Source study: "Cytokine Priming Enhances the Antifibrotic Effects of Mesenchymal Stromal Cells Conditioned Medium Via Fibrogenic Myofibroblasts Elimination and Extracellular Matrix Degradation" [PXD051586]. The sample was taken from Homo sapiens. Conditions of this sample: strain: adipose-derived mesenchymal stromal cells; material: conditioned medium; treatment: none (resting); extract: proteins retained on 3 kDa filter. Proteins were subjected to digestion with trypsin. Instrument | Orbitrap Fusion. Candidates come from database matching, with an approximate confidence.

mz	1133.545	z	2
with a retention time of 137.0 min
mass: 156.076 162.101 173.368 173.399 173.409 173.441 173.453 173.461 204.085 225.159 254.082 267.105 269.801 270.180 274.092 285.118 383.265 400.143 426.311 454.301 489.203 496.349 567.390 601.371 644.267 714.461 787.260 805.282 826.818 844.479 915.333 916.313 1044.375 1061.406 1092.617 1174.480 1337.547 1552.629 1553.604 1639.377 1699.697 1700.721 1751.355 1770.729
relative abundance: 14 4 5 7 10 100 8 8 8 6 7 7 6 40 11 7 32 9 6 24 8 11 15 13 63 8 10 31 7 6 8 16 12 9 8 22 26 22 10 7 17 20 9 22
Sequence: GLVLIAFSQYLQQC[Carboxymethyl]PFDEH 0.99
Chemical formula: C104H152N24O31S | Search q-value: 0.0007 | Protein match: Albumin (ALB, P02769) | Species: Bos taurus | Measured neutral mass: 2265.075 Da | Specificity: one end was not made by the enzyme | Stretches of unproven order: G1-V3, S8-Q9, P15-F16
Fragment assignments: 644.267 y5+ | 270.180 b3+ | 383.265 b4+ | 805.282 y6+ | 1337.547 y10+ | 1174.480 y9+ | 1552.629 y12+ | 1770.729 y14+ | 1699.697 y13+ | 916.313 y7-NH3+ | 567.390 b6+ | 156.076 y1+ | 1044.375 y8-NH3+ | 496.349 b5+ | 787.260 y6-H2O+ | 400.143 y3+ | 1061.406 y8+ | 1092.617 b10+ | 714.461 b7+ | 915.333 y7-H2O+ | 267.105 y2-H2O+ | 285.118 y2+